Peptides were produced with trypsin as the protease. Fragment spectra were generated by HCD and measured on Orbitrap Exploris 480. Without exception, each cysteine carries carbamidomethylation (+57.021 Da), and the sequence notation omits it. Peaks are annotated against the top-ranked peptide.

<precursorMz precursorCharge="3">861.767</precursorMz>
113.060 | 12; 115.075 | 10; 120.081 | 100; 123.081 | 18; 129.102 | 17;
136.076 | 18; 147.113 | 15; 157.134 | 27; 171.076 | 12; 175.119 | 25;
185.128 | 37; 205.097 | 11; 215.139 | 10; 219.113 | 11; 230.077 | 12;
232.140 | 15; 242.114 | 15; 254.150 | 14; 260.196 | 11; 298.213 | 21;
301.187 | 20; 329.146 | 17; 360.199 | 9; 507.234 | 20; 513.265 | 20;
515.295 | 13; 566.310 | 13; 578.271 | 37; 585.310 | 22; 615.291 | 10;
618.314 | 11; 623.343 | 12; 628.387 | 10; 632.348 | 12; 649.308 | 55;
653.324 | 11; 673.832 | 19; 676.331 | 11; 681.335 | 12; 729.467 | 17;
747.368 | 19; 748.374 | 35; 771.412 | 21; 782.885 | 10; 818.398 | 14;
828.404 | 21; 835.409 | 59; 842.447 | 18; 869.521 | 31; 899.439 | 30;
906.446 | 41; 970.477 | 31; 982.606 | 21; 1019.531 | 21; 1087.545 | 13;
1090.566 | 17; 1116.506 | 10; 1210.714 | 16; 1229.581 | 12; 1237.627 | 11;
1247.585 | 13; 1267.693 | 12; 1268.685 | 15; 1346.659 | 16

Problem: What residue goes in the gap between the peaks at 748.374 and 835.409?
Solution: Observed difference: 87.035. Matching residue: serine (S). Residue mass: 87.032.

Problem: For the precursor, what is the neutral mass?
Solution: In daltons, 2582.279, from (m/z − 1.00728) × 3.

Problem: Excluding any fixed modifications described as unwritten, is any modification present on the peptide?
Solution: Yes. Reportable: oxidation on M24.

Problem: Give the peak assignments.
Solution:
y1 +R: 175.119
y2 +G: 232.140
y3 +Q: 360.199
y4 +M[+15.9949]: 507.234
y5 +A: 578.271
y6 +A: 649.308
y7 +V: 748.374
y8 +S: 835.409
y9 +A: 906.446
y10 +L: 1019.531
y11 +A: 1090.566
y12 +F: 1237.627
b6: 513.265
b7 +Y: 676.331
b8 +A: 747.368
b9 +A: 818.398
b14: 1247.585
b15 +V: 1346.659
y6-CH4SO: 585.310
y8-CH4SO: 771.412
y9-CH4SO: 842.447
b2-H2O: 171.076
b3-H2O: 242.114
b14-H2O: 1229.581
int. AL-CO: 157.134
int. AL: 185.128
int. FA: 219.113
int. PGV: 254.150
imm. F: 120.081
imm. Y: 136.076

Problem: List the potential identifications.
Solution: TSAPGVYAAGDVTGVFALASVAAM[+15.9949]QGR, very strong